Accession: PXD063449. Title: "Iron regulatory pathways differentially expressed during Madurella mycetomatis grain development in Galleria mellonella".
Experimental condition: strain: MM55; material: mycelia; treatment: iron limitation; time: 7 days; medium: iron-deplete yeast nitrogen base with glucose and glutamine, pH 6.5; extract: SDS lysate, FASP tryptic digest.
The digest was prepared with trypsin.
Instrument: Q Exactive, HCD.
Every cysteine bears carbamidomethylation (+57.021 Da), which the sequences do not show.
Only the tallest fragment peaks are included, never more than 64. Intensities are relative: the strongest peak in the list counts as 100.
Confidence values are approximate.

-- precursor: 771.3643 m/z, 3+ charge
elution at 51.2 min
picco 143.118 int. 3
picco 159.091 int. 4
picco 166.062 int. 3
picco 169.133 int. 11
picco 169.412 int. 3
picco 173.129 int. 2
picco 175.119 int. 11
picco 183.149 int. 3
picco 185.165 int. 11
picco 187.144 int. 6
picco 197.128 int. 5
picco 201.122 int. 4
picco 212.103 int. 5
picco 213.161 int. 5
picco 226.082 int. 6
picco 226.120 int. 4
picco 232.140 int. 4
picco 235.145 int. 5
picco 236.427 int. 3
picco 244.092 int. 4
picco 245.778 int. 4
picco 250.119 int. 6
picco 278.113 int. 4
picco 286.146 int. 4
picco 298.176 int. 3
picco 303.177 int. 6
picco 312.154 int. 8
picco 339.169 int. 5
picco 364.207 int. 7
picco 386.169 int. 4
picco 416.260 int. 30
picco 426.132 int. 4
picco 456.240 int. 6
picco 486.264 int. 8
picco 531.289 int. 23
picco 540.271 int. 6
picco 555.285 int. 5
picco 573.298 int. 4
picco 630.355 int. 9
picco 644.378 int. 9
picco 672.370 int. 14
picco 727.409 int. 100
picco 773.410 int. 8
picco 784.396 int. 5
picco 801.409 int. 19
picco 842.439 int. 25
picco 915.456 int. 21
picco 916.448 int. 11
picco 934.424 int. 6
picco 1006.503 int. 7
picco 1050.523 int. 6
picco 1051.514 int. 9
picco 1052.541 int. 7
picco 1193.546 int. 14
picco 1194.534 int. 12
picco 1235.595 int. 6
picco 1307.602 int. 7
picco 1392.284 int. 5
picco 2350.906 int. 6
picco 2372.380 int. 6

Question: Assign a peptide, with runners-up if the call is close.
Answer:
- TLRDSVENYDNYDPVDLAGR, probability 99%

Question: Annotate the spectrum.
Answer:
ion	m/z
y7	727.409
y4	416.260
y8	842.439
y5	531.289
b8	915.456
b7	801.409
b6	672.370
b10	1193.546
y1	175.119
y6	630.355
internal DPV	312.154
a7	773.410
b4	486.264
y7++	364.207
b11	1307.602
internal NY-CO	250.119
internal EN-H2O	226.082
a2	187.144
y3	303.177
b2-H2O	197.128
b7-NH3	784.396
b5-H2O	555.285
internal NY	278.113
b5	573.298
internal EN	244.092
y2	232.140
y3-NH3	286.146

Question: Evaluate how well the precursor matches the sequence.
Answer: The theoretical value, m/z 771.3645, yields a relative error of -0.3 ppm.

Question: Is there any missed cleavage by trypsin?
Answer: It contains 1, located after R3.